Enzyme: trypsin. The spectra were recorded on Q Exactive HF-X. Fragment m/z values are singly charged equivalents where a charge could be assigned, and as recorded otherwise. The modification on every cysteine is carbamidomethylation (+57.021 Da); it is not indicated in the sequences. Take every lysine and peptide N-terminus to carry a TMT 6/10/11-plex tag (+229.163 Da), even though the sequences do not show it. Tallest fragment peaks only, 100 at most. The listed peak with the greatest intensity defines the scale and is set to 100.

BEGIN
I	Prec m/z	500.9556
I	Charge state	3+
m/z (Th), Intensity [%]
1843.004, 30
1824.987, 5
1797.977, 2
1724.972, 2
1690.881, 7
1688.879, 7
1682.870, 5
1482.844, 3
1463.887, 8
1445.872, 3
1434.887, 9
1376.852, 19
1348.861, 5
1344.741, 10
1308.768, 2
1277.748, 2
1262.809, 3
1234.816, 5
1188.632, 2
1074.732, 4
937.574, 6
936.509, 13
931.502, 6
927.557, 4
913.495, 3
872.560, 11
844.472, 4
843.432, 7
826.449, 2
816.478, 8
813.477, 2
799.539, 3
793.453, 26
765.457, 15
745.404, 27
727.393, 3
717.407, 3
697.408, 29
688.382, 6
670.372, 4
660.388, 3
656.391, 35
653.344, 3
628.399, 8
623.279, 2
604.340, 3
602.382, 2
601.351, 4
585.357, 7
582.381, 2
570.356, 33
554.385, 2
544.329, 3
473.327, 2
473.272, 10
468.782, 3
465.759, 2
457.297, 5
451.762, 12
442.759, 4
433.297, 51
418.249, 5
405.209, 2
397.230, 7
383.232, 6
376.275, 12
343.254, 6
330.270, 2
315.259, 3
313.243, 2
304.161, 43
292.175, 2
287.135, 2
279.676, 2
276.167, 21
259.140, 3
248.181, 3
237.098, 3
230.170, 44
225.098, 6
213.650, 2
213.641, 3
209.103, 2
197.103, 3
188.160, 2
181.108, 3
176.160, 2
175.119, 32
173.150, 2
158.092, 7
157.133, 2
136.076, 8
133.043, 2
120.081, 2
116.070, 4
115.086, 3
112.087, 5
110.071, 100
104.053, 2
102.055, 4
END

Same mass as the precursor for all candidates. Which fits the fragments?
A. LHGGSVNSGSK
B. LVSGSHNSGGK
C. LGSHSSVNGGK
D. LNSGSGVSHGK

LNSGSGVSHGK, labeled D. b and y ions that find a matching peak: 2 for A, 3 for B, 3 for C and 12 for D.

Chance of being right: 99%
Peak annotations: {"110.071": "Imm-H", "230.170": "tag ion", "315.259": "a1", "343.254": "b1", "376.275": "y1", "433.297": "y2", "457.297": "b2", "544.329": "b3", "570.356": "y3", "601.351": "b4", "660.388": "a5", "670.372": "b5-H2O", "688.382": "b5", "717.407": "a6", "727.393": "b6-H2O", "745.404": "b6", "813.477": "y6", "816.478": "a7", "844.472": "b7", "913.495": "b8-H2O", "931.502": "b8"}